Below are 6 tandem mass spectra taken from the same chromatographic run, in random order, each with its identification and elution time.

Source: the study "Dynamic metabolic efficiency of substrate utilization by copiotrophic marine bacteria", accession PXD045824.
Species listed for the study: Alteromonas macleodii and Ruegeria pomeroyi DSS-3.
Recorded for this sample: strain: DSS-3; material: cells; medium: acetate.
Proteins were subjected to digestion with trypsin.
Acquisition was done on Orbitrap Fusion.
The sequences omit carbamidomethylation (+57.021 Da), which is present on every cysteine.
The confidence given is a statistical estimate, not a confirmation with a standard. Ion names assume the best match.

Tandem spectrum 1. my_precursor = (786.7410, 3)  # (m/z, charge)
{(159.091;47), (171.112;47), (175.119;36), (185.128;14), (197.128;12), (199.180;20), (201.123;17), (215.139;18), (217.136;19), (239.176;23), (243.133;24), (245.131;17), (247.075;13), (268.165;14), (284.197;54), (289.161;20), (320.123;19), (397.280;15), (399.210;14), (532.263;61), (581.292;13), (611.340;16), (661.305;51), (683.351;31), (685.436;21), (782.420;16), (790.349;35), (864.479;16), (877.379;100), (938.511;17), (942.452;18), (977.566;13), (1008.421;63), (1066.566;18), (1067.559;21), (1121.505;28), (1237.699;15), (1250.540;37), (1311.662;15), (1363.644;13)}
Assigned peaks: 175.119 y1; 289.161 y2; 532.263 y4; 661.305 y5; 790.349 y6; 877.379 y7; 1008.421 y8; 1121.505 y9; 1250.540 y10; 171.112 b2; 284.197 b3; 397.280 b4; 1237.699 b12; 864.479 b9-H2O; 977.566 b10-H2O; 185.128 internal AL; 197.128 internal IT-H2O; 215.139 internal IT; 217.136 internal LM-CO; 243.133 internal IE; 245.131 internal LM; 159.091 imm W
Assignment: VALITEGPTLIELMSEEGWNR
Match confidence: very high
Other contenders: none
RT (min): 141.1

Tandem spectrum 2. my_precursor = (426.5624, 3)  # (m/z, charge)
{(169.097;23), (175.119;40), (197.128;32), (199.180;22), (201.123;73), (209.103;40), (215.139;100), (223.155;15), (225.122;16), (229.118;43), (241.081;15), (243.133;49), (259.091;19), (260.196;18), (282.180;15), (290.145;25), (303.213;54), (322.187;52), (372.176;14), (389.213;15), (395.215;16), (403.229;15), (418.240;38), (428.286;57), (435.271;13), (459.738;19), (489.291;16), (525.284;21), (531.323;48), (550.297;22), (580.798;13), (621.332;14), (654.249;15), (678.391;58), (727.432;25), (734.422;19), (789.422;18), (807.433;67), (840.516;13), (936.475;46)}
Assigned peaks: 303.213 y2; 418.240 y3; 531.323 y4; 678.391 y5; 807.433 y6; 936.475 y7; 525.284 y8 2+; 229.118 b2; 789.422 y6-H2O; 395.215 y6-H2O 2+; 459.738 y7-H2O 2+; 580.798 y9-H2O 2+; 201.123 a2; 215.139 internal EL-CO; 225.122 internal EL-H2O; 241.081 internal EE-H2O; 243.133 internal EL; 259.091 internal EE; 372.176 internal ELE
Assignment: VELEEFLDRK
Match confidence: very high
Other contenders: none
Apparently also in the isolation window: ILAHIADIPALK/3 at m/z 425.60, with 260.196 y2; 428.286 y4; 435.271 b4; 727.432 y7; 734.422 b7; 840.516 y8
RT (min): 91.5

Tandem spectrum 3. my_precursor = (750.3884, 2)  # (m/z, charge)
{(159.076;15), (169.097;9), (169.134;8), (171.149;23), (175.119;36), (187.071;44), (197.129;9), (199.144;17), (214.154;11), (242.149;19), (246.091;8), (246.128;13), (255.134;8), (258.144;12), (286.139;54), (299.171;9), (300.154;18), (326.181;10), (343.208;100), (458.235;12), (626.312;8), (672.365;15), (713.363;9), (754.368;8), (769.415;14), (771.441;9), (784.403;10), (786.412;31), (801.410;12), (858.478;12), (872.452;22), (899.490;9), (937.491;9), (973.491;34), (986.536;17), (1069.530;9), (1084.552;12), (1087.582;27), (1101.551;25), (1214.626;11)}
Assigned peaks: 175.119 y1; 343.208 y3; 458.235 y4; 672.365 y6; 801.410 y7; 872.452 y8; 973.491 y9; 1101.551 y10; 1214.626 y11; 187.071 b2; 286.139 b3; 326.181 y3-NH3; 159.076 a2; 258.144 a3; 169.097 internal PA; 214.154 internal LQ-CO; 242.149 internal LQ
Assignment: DAVLQTAETLDPAR
Match confidence: very high
Other contenders: none
RT (min): 92.1

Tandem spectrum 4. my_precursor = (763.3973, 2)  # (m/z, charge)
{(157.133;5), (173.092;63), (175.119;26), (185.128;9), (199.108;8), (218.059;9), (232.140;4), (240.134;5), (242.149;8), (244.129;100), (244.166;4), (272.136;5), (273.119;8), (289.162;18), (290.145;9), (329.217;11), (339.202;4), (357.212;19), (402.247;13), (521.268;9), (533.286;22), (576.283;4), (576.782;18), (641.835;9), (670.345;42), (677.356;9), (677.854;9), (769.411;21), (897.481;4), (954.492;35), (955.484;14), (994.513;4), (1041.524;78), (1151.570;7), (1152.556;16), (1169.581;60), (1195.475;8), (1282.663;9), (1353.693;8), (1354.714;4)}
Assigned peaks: 175.119 y1; 289.162 y2; 402.247 y3; 533.286 y4; 670.345 y5; 769.411 y6; 954.492 y8; 1041.524 y9; 521.268 y9 2+; 1169.581 y10; 1282.663 y11; 641.835 y11 2+; 1353.693 y12; 677.356 y12 2+; 173.092 b2; 244.129 b3; 357.212 b4; 272.136 y2-NH3; 1151.570 y10-H2O; 1152.556 y10-NH3; 576.283 y10-H2O 2+; 576.782 y10-NH3 2+; 339.202 b4-H2O; 329.217 a4; 157.133 internal AL-CO; 185.128 internal AL; 242.149 internal LQ; 273.119 internal QSG; 677.854 y12 2+ isotope
Assignment: TAALQSGQVHMINR
Match confidence: very high
Other contenders: none
RT (min): 58.9

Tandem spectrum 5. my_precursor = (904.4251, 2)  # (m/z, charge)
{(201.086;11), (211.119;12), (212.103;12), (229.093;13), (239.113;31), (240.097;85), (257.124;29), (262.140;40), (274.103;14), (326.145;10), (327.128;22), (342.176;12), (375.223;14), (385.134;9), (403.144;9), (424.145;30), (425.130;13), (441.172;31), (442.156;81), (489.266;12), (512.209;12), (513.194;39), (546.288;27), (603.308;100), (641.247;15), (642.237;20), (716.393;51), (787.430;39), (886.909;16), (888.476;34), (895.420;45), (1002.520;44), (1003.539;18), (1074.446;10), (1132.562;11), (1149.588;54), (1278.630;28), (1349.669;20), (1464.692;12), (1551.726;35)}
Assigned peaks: 262.140 y2; 375.223 y3; 489.266 y4; 546.288 y5; 603.308 y6; 716.393 y7; 787.430 y8; 888.476 y9; 1002.520 y10; 1149.588 y11; 1278.630 y12; 1349.669 y13; 1464.692 y14; 1551.726 y15; 257.124 b2; 1132.562 y11-NH3; 239.113 b2-H2O; 240.097 b2-NH3; 326.145 b3-H2O; 327.128 b3-NH3; 441.172 b4-H2O; 442.156 b4-NH3; 512.209 b5-H2O; 513.194 b5-NH3; 641.247 b6-H2O; 642.237 b6-NH3; 1074.446 b10-H2O; 895.420 precursor-H2O 2+; 201.086 internal AE; 229.093 internal GGN; 274.103 internal SDA; 342.176 internal LGGN; 403.144 internal SDAE
Assignment: QQSDAEFNTALGGNIDK
Match confidence: very high
Other contenders: none
RT (min): 78.8

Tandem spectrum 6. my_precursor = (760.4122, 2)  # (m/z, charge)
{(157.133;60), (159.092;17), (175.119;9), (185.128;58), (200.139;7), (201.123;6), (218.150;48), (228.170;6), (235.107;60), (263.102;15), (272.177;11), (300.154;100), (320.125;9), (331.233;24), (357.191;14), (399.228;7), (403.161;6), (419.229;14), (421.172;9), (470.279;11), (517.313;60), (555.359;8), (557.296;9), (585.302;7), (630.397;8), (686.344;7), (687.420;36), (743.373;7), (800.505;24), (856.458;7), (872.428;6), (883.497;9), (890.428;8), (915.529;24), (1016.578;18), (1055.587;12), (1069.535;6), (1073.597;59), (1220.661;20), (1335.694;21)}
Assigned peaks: 218.150 y2; 331.233 y3; 517.313 y4; 630.397 y5; 687.420 y6; 800.505 y7; 915.529 y8; 1016.578 y9; 1073.597 y10; 1220.661 y11; 1335.694 y12; 185.128 b2; 300.154 b3; 890.428 b9; 200.139 y2-H2O; 201.123 y2-NH3; 1055.587 y10-H2O; 157.133 a2; 235.107 internal DF-CO; 263.102 internal DF; 320.125 internal DFG; 357.191 internal GIW; 421.172 internal DFGT; 470.279 internal LGIW; 159.092 imm W
Assignment: LADFGTDLGIWIAK
Match confidence: very high
Other contenders: none
RT (min): 127.2